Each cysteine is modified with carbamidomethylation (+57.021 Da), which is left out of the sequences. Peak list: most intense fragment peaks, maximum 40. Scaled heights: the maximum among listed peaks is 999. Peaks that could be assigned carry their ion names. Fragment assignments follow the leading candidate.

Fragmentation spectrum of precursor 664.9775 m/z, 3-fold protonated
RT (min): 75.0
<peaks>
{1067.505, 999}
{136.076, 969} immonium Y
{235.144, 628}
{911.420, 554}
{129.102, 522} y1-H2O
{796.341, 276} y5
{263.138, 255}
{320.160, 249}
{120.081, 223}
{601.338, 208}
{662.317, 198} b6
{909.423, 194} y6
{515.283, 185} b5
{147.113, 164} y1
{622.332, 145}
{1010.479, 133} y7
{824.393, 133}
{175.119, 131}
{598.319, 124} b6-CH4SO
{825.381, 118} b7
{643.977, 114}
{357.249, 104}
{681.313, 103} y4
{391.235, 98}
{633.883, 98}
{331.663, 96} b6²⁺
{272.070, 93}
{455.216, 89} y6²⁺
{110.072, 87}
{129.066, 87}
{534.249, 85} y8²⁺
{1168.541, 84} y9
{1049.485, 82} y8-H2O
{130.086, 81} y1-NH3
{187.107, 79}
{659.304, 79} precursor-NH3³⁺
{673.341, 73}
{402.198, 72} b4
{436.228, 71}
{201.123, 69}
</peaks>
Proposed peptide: KGTDIM(ox)YTGTLDCW(diox)RK
Reliability: strong, 90%
Modifications: oxidation on M6 and dioxidation on W14
Formula: C84H133N23O29S2
Precursor mass error: +1.3 ppm
Matched intensity: 45%
Bonds covered: 10 of 15
Order not fixed by the main ion series: K1-D4, C13-R15

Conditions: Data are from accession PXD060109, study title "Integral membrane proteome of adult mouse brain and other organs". The sample comes from Mus musculus. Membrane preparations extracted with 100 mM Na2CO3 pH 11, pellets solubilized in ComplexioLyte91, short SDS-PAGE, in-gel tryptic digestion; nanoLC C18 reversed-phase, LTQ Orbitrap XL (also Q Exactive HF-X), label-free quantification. Conditions of this sample: genotype: wild type; material: lung; extract: integral membrane fraction (carbonate-extracted); time: adult. Proteins were digested with trypsin.